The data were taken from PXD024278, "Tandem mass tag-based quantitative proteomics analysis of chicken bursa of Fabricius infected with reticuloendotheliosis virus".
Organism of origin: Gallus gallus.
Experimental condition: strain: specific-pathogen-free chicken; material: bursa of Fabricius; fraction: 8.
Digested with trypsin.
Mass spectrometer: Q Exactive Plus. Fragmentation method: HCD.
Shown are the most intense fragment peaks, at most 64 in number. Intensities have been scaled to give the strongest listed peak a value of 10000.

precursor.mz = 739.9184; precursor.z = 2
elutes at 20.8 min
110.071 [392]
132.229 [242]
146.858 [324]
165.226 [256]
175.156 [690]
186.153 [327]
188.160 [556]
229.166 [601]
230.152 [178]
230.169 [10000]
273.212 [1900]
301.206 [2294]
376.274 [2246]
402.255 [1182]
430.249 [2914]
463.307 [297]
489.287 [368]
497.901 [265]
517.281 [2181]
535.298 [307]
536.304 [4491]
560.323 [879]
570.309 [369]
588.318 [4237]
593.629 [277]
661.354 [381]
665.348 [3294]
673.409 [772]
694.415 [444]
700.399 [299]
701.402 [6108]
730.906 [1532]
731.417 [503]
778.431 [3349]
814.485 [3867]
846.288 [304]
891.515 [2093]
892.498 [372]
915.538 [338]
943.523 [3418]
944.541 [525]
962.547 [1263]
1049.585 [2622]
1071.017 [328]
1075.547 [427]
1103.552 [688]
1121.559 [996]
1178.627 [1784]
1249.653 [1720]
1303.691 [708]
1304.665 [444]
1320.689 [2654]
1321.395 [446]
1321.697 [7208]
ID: (+229.16)-AESALLEC(+57.02)K(+229.16)
Confidence: near certain, 99%
PTMs: a TMT 6/10/11-plex tag on the N-terminus, carbamidomethylation on C8 and a TMT 6/10/11-plex tag on K9 | Elemental formula: C58[13C]8H113N13[15N]2O20S | Monoisotopic mass: 1477.8216 Da | Precursor error: +0.4 ppm | Bond coverage: 8 of 8 | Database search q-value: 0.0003 | Source protein: Nucleoprotein TPR (TPR, A0A8V0ZIK0) | Taxon: Gallus gallus | Neutral mass: 1477.822 Da | Order taken from the database: none
Marked peaks:
110.071 [392] ?
132.229 [242] ?
146.858 [324] ?
165.226 [256] ?
175.156 [690] ?
186.153 [327] ?
188.160 [556] ?
229.166 [601] ?
230.152 [178] ?
230.169 [10000] tag ion
273.212 [1900] a1+
301.206 [2294] b1+
376.274 [2246] y1+
402.255 [1182] a2+
430.249 [2914] b2+
463.307 [297] ?
489.287 [368] a3+
497.901 [265] ?
517.281 [2181] b3+
535.298 [307] ?
536.304 [4491] y2+
560.323 [879] a4+
570.309 [369] b4-H2O+
588.318 [4237] b4+
593.629 [277] ?
661.354 [381] ?
665.348 [3294] y3+
673.409 [772] a5+
694.415 [444] ?
700.399 [299] ?
701.402 [6108] b5+
730.906 [1532] p-H2O++
731.417 [503] ?
778.431 [3349] y4+
814.485 [3867] b6+
846.288 [304] ?
891.515 [2093] y5+
892.498 [372] ?
915.538 [338] a7+
943.523 [3418] b7+
944.541 [525] y6-H2O+
962.547 [1263] y6+
1049.585 [2622] y7+
1071.017 [328] ?
1075.547 [427] ?
1103.552 [688] b8+
1121.559 [996] ?
1178.627 [1784] y8+
1249.653 [1720] ?
1303.691 [708] ?
1304.665 [444] ?
1320.689 [2654] ?
1321.395 [446] ?
1321.697 [7208] ?